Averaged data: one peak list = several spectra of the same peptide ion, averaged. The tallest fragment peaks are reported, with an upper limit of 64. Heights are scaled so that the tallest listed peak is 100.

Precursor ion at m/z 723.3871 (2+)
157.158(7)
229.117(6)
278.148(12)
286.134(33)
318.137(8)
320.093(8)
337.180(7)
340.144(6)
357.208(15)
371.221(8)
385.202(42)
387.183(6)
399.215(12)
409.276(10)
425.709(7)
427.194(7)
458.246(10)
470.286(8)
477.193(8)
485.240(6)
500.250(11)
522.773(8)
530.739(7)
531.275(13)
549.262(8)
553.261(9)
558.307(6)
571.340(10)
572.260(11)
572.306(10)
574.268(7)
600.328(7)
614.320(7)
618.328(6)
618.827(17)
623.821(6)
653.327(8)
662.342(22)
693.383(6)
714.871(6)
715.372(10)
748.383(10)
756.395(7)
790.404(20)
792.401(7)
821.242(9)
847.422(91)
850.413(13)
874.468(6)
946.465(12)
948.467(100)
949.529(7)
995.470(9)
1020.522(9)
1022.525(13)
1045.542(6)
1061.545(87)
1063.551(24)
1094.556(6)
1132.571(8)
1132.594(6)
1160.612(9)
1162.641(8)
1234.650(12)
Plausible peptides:
#1 GDLVLTGQLGDVMK | 0.99
Modified residues: none
Matched intensity: 55%
Order not shown by the fragments: G1-L3, G10-V12, M13-K14
Ion assignments: int DL (229.12), y(2) (278.15), b(3) (286.13), a(4) (357.21), int VLTG (371.22), b(4) (385.20), y(10)++ (531.28), y(5) (549.26), y(11)-NH3++ (572.31), y(6) (662.34), prec-NH3++ (714.87), prec-NH3++ isotope (715.37), y(7) (790.40), y(8) (847.42), y(9) (948.47), y(10) (1061.55), y(11) (1160.61)

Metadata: Material from Zea mays was analysed. Fragmentation by CID.